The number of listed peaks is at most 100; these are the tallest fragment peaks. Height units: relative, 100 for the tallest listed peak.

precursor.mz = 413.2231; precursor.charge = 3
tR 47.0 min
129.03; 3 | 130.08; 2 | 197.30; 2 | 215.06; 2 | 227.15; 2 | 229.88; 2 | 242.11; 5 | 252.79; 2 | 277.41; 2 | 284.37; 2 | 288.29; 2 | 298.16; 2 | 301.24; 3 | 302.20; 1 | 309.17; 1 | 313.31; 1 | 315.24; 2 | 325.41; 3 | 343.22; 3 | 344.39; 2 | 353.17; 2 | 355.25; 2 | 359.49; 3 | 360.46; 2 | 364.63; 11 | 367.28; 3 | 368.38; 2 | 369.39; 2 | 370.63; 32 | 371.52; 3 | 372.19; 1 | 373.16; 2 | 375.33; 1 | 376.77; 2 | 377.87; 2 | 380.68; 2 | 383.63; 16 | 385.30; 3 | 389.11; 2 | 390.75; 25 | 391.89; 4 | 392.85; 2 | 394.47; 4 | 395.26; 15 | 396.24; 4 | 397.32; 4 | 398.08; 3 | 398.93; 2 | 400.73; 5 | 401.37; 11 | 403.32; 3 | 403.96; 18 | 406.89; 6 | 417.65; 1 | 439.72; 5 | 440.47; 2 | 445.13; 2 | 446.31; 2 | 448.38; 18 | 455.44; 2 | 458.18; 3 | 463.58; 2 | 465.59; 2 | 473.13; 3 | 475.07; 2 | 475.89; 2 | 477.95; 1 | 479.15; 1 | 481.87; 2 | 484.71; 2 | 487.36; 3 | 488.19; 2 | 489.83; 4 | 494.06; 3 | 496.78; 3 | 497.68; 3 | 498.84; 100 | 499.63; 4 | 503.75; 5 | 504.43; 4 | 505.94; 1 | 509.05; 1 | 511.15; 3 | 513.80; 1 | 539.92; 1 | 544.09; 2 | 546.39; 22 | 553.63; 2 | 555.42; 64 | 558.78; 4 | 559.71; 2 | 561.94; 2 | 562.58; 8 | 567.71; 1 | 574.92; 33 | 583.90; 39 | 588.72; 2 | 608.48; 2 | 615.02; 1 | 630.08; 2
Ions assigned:
y(4)	504.43
y(6)++ +YL	390.75
y(7)++ +D	448.38
y(8)++ +T	498.84
y(9)++ +L	555.42
y(9)+++	370.63
y(10)++ +G	583.90
b(2) +AG	129.03
b(3) +L	242.11
b(4) +T	343.22
b(5) +D	458.18
y(9)-H2O++	546.39
y(10)-H2O++	574.92
Best match: AGLTDYLNSKR
Assignment confidence: confident
Modifications: none | Elemental formula: C53H88N16O18 | Theoretical neutral mass: 1236.6463 Da | Error: +1.0 ppm | Share of listed intensity explained: 56% | Precursor neutral mass: 1236.647 Da

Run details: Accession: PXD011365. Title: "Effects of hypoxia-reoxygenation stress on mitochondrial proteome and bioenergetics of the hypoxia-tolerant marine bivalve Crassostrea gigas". The sample is from Magallana gigas. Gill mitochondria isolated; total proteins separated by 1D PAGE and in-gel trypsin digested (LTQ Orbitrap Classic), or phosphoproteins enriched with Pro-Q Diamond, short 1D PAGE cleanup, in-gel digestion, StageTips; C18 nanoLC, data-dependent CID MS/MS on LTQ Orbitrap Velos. Sample details: material: gill mitochondria. The proteins were cleaved with trypsin. Fragmentation used: CID. Fragment masses are of low resolution, good to about 0.5 m/z.